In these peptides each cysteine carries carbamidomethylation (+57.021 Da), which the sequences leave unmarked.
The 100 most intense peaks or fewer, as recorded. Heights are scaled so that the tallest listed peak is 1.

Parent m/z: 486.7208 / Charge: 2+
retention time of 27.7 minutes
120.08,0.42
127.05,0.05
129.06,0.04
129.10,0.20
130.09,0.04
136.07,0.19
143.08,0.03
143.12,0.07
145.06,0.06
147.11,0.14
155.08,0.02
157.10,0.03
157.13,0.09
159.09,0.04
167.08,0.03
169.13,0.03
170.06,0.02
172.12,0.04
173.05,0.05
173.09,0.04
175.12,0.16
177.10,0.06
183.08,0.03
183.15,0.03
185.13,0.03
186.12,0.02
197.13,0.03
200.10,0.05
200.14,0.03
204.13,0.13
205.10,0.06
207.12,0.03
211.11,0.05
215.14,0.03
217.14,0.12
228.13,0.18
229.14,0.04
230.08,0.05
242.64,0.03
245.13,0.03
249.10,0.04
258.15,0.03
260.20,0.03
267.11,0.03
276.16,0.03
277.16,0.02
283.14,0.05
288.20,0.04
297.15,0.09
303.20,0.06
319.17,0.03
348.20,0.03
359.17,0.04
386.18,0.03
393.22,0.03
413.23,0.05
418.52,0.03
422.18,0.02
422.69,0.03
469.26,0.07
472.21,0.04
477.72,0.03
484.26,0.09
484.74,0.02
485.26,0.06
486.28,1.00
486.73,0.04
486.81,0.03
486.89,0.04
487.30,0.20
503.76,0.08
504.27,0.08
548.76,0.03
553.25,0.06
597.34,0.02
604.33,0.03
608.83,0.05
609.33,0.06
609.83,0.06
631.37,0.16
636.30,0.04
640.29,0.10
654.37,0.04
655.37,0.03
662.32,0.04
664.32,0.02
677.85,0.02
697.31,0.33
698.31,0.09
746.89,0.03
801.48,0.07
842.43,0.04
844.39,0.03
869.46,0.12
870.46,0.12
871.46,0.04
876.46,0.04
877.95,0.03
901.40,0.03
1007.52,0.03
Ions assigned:
- y1, 175.12
- y3, 393.22
- y4, 553.25
- y5, 640.29
- y6, 697.31
- y7, 844.39
- y7(2+), 422.69
- y8, 901.40
- b2, 129.06
- precursor-18(2+), 477.72
- imm F, 120.08
- y6 M+1, 698.31
Peptide call: AGFGSCAFR
Estimated probability: 99%
Calculated mass: 971.4283 Da
From protein: RING-type domain-containing protein (rike-1, A0A9J5DGE9)
Order not shown by the fragments: A7-F8

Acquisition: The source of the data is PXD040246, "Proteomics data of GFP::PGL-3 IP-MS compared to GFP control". Sample species: Caenorhabditis elegans. The sample: material: embryos; treatment: heat stress (26 °C); extract: GFP-Trap immunoprecipitation. Digestion enzyme: trypsin. MS2 spectra: HCD, acquired on Orbitrap Exploris 480.